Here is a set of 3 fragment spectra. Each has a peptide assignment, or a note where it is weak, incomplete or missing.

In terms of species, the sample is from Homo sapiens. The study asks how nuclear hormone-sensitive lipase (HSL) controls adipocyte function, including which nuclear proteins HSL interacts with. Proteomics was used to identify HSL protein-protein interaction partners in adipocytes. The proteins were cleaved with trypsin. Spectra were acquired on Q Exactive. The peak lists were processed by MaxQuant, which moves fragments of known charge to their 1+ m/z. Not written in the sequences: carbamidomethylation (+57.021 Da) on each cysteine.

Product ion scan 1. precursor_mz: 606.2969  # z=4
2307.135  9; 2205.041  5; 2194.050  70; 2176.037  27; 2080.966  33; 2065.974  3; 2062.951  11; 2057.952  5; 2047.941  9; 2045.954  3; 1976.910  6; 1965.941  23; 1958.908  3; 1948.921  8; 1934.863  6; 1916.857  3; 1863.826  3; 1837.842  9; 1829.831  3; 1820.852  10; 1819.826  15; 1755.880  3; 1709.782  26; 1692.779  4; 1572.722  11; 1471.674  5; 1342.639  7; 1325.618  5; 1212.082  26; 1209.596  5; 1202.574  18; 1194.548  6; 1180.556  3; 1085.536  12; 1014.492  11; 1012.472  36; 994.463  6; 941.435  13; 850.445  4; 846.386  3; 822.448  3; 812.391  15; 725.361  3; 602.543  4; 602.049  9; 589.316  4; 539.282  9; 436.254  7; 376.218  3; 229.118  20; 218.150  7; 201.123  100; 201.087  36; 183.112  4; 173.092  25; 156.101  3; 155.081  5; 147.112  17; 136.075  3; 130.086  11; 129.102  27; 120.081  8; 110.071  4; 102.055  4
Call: DIIDKQHTEQEASYGRDAFAK
Confidence in the match: near certain
Close rivals: none found
Share of listed intensity explained: 72%
Peak annotations:
2307.135  9 y20; 2205.041  5 unassigned; 2194.050  70 y19; 2176.037  27 y19-H2O; 2080.966  33 y18; 2065.974  3 unassigned; 2062.951  11 y18-H2O; 2057.952  5 b18; 2047.941  9 unassigned; 2045.954  3 unassigned; 1976.910  6 unassigned; 1965.941  23 y17; 1958.908  3 unassigned; 1948.921  8 y17-NH3; 1934.863  6 unassigned; 1916.857  3 unassigned; 1863.826  3 unassigned; 1837.842  9 y16; 1829.831  3 unassigned; 1820.852  10 y16-H2O 13C; 1819.826  15 y16-H2O; 1755.880  3 unassigned; 1709.782  26 y15; 1692.779  4 unassigned; 1572.722  11 y14; 1471.674  5 y13; 1342.639  7 y12; 1325.618  5 y12-NH3; 1212.082  26 unassigned; 1209.596  5 unassigned; 1202.574  18 unassigned; 1194.548  6 unassigned; 1180.556  3 unassigned; 1085.536  12 y10; 1014.492  11 y9; 1012.472  36 unassigned; 994.463  6 unassigned; 941.435  13 unassigned; 850.445  4 b7; 846.386  3 y15-H2O++; 822.448  3 a7; 812.391  15 unassigned; 725.361  3 unassigned; 602.543  4 unassigned; 602.049  9 unassigned; 589.316  4 unassigned; 539.282  9 unassigned; 436.254  7 y4; 376.218  3 unassigned; 229.118  20 b2; 218.150  7 y2; 201.123  100 a2; 201.087  36 int. EA; 183.112  4 y3++; 173.092  25 int. EA-CO; 156.101  3 unassigned; 155.081  5 unassigned; 147.112  17 y1; 136.075  3 imm(Y); 130.086  11 y1-NH3; 129.102  27 y1-H2O; 120.081  8 imm(F); 110.071  4 imm(H); 102.055  4 imm(E)

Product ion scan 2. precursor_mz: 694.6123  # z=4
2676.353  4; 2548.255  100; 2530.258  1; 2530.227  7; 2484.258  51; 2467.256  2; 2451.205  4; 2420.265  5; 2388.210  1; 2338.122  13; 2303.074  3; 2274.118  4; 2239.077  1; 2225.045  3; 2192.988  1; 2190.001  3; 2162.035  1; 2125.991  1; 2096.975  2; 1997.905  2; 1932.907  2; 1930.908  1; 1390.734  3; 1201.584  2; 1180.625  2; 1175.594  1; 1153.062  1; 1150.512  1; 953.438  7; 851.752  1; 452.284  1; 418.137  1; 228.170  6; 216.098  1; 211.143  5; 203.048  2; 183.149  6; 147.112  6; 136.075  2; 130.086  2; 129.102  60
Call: VKPLLQVSRQEEEM(ox)M(ox)AKEEELVK
Confidence in the match: very likely
Close rivals: none found
Share of listed intensity explained: 82%
Peak annotations:
2676.353  4 y22; 2548.255  100 y21; 2530.258  1 b21; 2530.227  7 unassigned; 2484.258  51 y21-CH4SO; 2467.256  2 unassigned; 2451.205  4 y20; 2420.265  5 unassigned; 2388.210  1 unassigned; 2338.122  13 y19; 2303.074  3 unassigned; 2274.118  4 y19-CH4SO; 2239.077  1 unassigned; 2225.045  3 y18; 2192.988  1 unassigned; 2190.001  3 unassigned; 2162.035  1 unassigned; 2125.991  1 unassigned; 2096.975  2 y17; 1997.905  2 y16; 1932.907  2 unassigned; 1930.908  1 unassigned; 1390.734  3 unassigned; 1201.584  2 unassigned; 1180.625  2 unassigned; 1175.594  1 y10-CH4SO; 1153.062  1 unassigned; 1150.512  1 unassigned; 953.438  7 unassigned; 851.752  1 unassigned; 452.284  1 int. PLLQ; 418.137  1 unassigned; 228.170  6 b2; 216.098  1 unassigned; 211.143  5 b2-NH3; 203.048  2 unassigned; 183.149  6 unassigned; 147.112  6 y1; 136.075  2 unassigned; 130.086  2 y1-NH3; 129.102  60 y1-H2O

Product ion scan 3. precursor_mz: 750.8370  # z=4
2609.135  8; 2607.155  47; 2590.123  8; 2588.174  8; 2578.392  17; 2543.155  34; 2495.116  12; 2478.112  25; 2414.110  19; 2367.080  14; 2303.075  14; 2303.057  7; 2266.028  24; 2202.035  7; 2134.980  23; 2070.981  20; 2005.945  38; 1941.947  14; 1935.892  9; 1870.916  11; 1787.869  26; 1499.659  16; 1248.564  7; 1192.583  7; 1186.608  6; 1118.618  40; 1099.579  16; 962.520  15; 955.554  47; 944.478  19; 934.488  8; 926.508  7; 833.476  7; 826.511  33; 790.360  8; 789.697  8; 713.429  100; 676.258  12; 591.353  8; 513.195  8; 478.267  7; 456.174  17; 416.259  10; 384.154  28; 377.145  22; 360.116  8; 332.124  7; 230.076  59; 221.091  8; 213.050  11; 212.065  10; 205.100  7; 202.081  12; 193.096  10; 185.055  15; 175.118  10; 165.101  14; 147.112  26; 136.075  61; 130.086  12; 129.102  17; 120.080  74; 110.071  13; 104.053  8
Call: DNFQETM(ox)EAMHIM(ox)GFSHEEILSMLK
Confidence in the match: toss-up
Close rivals: DNFQETMEAM(ox)HIM(ox)GFSHEEILSMLK (long shot); DNFQETM(ox)EAM(ox)HIMGFSHEEILSMLK (long shot)
Same sequence; the site is what is uncertain.
Peak annotations for the leading candidate:
2609.135  8 unassigned; 2607.155  47 y22-NH3; 2590.123  8 unassigned; 2588.174  8 unassigned; 2578.392  17 unassigned; 2543.155  34 unassigned; 2495.116  12 unassigned; 2478.112  25 y21-H2O; 2414.110  19 unassigned; 2367.080  14 y20; 2303.075  14 y20-CH4SO; 2303.057  7 unassigned; 2266.028  24 y19; 2202.035  7 y19-CH4SO; 2134.980  23 unassigned; 2070.981  20 unassigned; 2005.945  38 unassigned; 1941.947  14 unassigned; 1935.892  9 unassigned; 1870.916  11 unassigned; 1787.869  26 y15; 1499.659  16 unassigned; 1248.564  7 y21++; 1192.583  7 unassigned; 1186.608  6 y10; 1118.618  40 unassigned; 1099.579  16 y9; 962.520  15 y8; 955.554  47 unassigned; 944.478  19 unassigned; 934.488  8 unassigned; 926.508  7 unassigned; 833.476  7 y7; 826.511  33 unassigned; 790.360  8 unassigned; 789.697  8 y20+++; 713.429  100 unassigned; 676.258  12 unassigned; 591.353  8 y5; 513.195  8 unassigned; 478.267  7 y4; 456.174  17 unassigned; 416.259  10 unassigned; 384.154  28 unassigned; 377.145  22 b3; 360.116  8 b3-NH3; 332.124  7 int. EAM; 230.076  59 b2; 221.091  8 unassigned; 213.050  11 b2-NH3; 212.065  10 b2-H2O; 205.100  7 unassigned; 202.081  12 a2; 193.096  10 unassigned; 185.055  15 unassigned; 175.118  10 unassigned; 165.101  14 unassigned; 147.112  26 y1; 136.075  61 unassigned; 130.086  12 y1-NH3; 129.102  17 y1-H2O; 120.080  74 imm(F); 110.071  13 imm(H); 104.053  8 imm(M)